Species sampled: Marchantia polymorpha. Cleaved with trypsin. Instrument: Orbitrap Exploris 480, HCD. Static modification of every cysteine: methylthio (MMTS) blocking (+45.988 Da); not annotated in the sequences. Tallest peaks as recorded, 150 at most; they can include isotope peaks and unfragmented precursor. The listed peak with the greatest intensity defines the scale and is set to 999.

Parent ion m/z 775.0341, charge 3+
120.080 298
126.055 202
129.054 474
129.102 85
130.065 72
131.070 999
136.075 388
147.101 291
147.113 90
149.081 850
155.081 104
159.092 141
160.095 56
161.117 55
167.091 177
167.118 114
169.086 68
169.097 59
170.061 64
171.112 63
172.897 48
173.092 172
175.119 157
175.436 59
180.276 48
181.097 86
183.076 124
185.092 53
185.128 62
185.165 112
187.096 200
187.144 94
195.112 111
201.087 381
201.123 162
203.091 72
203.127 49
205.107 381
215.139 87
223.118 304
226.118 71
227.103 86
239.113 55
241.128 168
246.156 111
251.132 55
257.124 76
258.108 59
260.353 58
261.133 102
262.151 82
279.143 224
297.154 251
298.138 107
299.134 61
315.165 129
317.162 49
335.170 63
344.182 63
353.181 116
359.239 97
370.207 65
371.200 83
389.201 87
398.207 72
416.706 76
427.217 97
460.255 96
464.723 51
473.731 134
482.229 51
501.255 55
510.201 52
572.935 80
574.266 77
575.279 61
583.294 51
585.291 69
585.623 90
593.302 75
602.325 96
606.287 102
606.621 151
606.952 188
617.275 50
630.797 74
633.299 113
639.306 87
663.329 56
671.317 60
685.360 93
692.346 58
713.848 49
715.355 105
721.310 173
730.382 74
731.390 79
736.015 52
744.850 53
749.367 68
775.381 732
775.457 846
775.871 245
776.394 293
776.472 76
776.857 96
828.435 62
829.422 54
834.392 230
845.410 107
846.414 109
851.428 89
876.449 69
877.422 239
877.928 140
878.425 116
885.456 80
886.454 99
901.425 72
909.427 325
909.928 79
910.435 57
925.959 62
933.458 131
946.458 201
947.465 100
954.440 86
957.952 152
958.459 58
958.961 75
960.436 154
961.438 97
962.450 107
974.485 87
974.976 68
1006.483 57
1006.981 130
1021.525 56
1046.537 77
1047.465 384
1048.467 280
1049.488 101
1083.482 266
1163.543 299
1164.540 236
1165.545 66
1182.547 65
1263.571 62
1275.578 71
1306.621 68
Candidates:
#1 VDRW[Oxidation]AALGYDISDDQQDIAR	favoured
Peak assignments: [(136.08, "Imm-Y"), (159.09, "Imm-W"), (175.12, "y1"), (246.16, "y2"), (359.24, "y3"), (371.20, "b3"), (602.33, "y5"), (715.36, "b6"), (730.38, "y6"), (828.44, "b7"), (845.41, "y7"), (846.41, "y7 13C"), (885.46, "b8"), (960.44, "y8"), (961.44, "y8 13C"), (1047.47, "y9"), (1048.47, "y9 13C"), (1163.54, "b10"), (1164.54, "b10 13C"), (1165.55, "b10 13C2"), (1275.58, "y11")]